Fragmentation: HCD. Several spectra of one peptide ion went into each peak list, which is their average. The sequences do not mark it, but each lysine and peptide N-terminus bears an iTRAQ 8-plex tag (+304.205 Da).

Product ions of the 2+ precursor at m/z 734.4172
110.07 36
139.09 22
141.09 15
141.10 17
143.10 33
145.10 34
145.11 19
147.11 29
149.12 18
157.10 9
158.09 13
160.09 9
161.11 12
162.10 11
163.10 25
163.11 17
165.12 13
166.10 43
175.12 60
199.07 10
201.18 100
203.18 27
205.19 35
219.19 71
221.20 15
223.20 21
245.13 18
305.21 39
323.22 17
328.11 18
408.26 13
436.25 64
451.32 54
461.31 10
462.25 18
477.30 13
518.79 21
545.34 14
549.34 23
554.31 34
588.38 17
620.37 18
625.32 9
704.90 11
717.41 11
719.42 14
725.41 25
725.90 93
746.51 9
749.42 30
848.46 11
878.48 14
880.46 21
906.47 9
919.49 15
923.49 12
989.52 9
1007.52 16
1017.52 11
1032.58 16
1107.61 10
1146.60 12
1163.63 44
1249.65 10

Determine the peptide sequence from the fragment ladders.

The precursor ion (m/z 734.4172, charge 2+) has a neutral mass of 1466.820 Da.

y series, C-terminal residue first, counted from water plus a proton (19.018):
y1 451.32: +432.30 = K(+304.21)
y2 588.38: +137.06 = H
y3 719.42: +131.04 = M
y4 848.46: +129.04 = E
y5 919.49: +71.03 = A
y6 1032.58: +113.09 = L/I
Interval from the last y ion to the full peptide (MH+): 435.25 = M with the terminal +304.21

b series | from N-terminus | start H+ (1.007):
b1 436.25: +435.24 = M with the terminal +304.21
b2 549.34: +113.09 = L/I
b3 620.37: +71.03 = A
b4 749.42: +129.05 = E
b5 880.46: +131.04 = M
b6 1017.52: +137.06 = H
From the final b ion to the whole peptide (MH+ minus water): 432.30 = K(+304.21)

Match = MIAEMHK, mass (calc.) = 1466.820 Da. The masses do not tell L from I, so that choice is not read from the ladders.

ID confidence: 99%
Annotation: {"451.32": "y1 +K", "588.38": "y2 +H", "719.42": "y3 +M", "848.46": "y4 +E", "919.49": "y5 +A", "1032.58": "y6 +I", "436.25": "b1 +M", "549.34": "b2 +I", "620.37": "b3 +A", "749.42": "b4 +E", "880.46": "b5 +M", "1017.52": "b6 +H", "408.26": "a1", "989.52": "a6", "725.41": "precursor-H2O²⁺", "725.90": "precursor-NH3²⁺", "110.07": "imm(H)", "305.21": "cleaved tag"}